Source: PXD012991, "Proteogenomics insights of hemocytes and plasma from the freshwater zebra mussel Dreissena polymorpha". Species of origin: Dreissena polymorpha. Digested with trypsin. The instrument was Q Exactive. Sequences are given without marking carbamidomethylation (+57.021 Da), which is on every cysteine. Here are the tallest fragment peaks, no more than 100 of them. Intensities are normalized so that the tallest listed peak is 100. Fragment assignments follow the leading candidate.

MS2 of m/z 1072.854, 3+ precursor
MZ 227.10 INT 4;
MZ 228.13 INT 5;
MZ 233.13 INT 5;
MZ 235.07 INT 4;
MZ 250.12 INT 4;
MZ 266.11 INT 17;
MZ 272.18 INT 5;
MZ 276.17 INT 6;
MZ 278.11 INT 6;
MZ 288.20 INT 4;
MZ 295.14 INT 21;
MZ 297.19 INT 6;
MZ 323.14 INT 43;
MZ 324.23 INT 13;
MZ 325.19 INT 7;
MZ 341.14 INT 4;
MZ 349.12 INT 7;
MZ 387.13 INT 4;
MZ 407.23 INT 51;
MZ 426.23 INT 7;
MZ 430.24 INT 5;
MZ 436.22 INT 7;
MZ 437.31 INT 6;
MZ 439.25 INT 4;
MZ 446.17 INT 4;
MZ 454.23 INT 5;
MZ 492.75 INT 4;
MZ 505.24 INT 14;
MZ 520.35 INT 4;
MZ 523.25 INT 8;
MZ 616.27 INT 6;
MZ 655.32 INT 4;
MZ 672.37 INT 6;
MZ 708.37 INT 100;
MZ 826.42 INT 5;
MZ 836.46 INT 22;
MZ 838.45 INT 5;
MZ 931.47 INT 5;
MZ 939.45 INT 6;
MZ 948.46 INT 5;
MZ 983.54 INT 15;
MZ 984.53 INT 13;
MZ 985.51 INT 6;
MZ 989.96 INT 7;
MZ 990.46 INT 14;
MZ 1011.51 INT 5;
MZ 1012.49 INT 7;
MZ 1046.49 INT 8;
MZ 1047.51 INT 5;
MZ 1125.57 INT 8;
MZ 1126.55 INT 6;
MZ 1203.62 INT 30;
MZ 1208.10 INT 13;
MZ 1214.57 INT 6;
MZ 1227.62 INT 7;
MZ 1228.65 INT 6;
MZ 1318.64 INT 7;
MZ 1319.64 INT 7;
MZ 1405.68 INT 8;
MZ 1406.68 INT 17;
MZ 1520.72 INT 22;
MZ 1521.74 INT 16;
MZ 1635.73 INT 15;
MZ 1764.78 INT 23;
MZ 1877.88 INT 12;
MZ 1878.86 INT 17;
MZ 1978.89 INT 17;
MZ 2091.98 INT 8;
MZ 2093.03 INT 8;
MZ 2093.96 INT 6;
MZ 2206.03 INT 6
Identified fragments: 235.07 = int. SM[Oxidation] | 266.11 = b3-H2O+ | 276.17 = int. FK | 323.14 = b4-H2O+ | 324.23 = int. PLL | 325.19 = int. NPL | 341.14 = b4+ | 349.12 = int. SM[Oxidation]N | 407.23 = y3+ | 426.23 = a5+ | 430.24 = int. FKPG | 436.22 = b5-H2O+ | 437.31 = int. PLLL | 446.17 = int. SM[Oxidation]NP | 454.23 = b5+ | 523.25 = b6-H2O+ | 616.27 = int. PGLSM[Oxidation]N | 708.37 = y6+ | 836.46 = y7+ | 939.45 = y16++ | 983.54 = y8+ | 989.96 = y17++ | 990.46 = y17++ isotope | 1012.49 = b10+ | 1046.49 = y18++ | 1125.57 = b11+ | 1203.62 = y10+ | 1208.10 = y21++ | 1318.64 = y11+ | 1319.64 = y11+ isotope | 1405.68 = y12+ | 1520.72 = y13+ | 1635.73 = y14+ | 1764.78 = y15+ | 1877.88 = y16+ | 1978.89 = y17+ | 2091.98 = y18+
Best candidate: EGPGLSM[Oxidation]NPLLLTLEDDSDGYFKPGFPYK
Assignment confidence: 0.99
Elemental formula: C147H218N32O47S | Monoisotopic mass: 3215.5373 Da | Matched intensity: 69% | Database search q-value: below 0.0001 | Precursor neutral mass: 3215.540 Da | Residues the ladder does not order: E1-G4, S6-N8, P9-L10, G20-Y21, P24-F26, P27-K29